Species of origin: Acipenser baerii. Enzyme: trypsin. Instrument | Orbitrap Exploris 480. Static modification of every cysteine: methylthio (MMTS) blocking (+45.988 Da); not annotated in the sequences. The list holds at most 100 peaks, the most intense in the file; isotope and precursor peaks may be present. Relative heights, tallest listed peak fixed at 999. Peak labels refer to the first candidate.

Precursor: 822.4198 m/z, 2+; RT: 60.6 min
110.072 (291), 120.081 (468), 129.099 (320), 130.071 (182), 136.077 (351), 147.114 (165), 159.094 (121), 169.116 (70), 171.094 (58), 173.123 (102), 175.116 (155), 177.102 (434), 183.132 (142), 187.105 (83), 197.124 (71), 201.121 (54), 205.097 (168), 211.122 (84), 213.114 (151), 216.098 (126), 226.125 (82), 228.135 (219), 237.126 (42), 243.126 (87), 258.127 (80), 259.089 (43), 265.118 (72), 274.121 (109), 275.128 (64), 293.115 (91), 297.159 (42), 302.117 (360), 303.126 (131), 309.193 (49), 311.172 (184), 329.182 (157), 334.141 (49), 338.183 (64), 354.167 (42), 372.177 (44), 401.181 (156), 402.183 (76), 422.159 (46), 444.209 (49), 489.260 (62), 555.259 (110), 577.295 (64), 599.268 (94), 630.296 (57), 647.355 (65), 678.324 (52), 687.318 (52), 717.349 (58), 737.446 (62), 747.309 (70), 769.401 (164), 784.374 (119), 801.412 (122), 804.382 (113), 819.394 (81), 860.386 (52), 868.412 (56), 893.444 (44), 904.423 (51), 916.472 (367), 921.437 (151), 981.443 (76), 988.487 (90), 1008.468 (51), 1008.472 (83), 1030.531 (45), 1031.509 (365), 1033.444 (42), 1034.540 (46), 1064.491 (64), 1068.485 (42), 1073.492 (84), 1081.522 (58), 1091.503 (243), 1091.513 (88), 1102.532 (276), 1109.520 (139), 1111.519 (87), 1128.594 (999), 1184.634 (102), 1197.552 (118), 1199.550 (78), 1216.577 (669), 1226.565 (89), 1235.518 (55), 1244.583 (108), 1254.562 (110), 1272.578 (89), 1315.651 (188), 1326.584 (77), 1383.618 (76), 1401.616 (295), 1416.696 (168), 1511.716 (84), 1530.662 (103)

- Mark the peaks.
  175.116 is y1; 338.183 is y2; 769.401 is y6; 916.472 is y7; 1031.509 is y8; 1102.532 is y9; 1216.577 is y10; 1315.651 is y11; 1416.696 is y12; 228.135 is b2; 329.182 is b3; 1199.550 is y10-NH3; 311.172 is b3-H2O; 334.141 is int(ADF); 120.081 is imm. F; 136.077 is imm. Y

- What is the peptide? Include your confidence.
  LNTVNADFGFNLYR (high)

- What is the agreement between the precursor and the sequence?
  Calculated m/z: 822.4125; error: +8.9 ppm.